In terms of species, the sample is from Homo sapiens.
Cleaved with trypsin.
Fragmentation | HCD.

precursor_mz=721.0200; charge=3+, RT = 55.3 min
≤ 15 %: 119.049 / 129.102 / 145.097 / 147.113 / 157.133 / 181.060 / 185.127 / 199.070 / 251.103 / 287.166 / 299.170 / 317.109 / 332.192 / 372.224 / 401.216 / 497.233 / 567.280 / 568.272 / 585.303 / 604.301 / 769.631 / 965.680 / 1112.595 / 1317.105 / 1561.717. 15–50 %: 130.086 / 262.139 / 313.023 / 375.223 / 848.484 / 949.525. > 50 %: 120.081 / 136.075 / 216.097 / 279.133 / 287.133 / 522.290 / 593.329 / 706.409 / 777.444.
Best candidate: SQALNAFGSGDYTAAIAFLDK as its M+1 isotope
Match confidence: moderate
Other possibilities: SQALN[+0.9840]AFGSGDYTAAIAFLDK - very low
Either deamidation, or the instrument picked a heavier isotope.
Source protein: DnaJ homolog subfamily C member 3 (DNAJC3, Q13217); Species: Homo sapiens; Precursor neutral mass: 2160.038 Da (M+1 peak)
What each peak is (best match):
147.113 y1
262.139 y2
375.223 y3
522.290 y4
593.329 y5
706.409 y6
777.444 y7
848.484 y8
949.525 y9
1112.595 y10
216.097 b2
287.133 b3
585.303 b6
129.102 y1-H2O
130.086 y1-NH3
199.070 b2-NH3
497.233 b5-NH3
567.280 b6-H2O
568.272 b6-NH3
157.133 internal AL-CO
185.127 internal AL
299.170 internal ALN
317.109 internal GSGD
120.081 Imm-F
136.075 Imm-Y